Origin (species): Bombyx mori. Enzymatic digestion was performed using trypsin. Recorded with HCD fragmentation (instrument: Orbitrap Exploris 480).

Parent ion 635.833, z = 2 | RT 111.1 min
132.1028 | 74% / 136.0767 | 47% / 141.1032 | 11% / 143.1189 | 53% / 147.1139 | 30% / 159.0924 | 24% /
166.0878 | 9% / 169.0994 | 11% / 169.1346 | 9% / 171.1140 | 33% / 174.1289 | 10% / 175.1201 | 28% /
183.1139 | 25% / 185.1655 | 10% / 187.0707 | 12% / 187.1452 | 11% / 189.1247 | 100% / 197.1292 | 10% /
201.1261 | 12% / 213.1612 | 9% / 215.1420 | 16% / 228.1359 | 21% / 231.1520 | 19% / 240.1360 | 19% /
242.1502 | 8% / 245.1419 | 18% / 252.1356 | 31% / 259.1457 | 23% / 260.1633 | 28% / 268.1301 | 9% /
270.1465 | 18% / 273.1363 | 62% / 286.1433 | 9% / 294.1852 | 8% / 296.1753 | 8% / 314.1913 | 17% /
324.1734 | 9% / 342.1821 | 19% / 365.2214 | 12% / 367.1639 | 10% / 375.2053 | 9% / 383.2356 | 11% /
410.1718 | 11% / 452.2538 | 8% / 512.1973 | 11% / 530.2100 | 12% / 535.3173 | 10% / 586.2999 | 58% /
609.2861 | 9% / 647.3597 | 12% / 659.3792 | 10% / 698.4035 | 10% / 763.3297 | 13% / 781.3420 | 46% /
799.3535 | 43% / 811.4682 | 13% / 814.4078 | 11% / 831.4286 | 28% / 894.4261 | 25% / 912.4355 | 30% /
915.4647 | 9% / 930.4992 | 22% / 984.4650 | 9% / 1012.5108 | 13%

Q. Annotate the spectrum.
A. {"132.1028": "y1 +L", "189.1247": "y2 +G", "260.1633": "y3 +A", "187.0707": "b2 +EG", "286.1433": "b3 +V", "530.2100": "b5 +ED", "799.3535": "b8 +PAT", "912.4355": "b9 +I", "171.1140": "y2-18", "242.1502": "y3-18", "268.1301": "b3-18", "512.1973": "b5-18", "781.3420": "b8-18", "894.4261": "b9-18", "228.1359": "int. VAG", "252.1356": "int. PAT-18", "270.1465": "int. PAT"}

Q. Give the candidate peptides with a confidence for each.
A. EGVEDPATIVAGL (secure)

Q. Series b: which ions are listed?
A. b2, b3, b5, b8 and b9.

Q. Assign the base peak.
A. For m/z 189.1247, the assignment is y2: the last 2 residues (GL), charge 1+.

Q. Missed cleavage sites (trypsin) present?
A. No missed cleavages.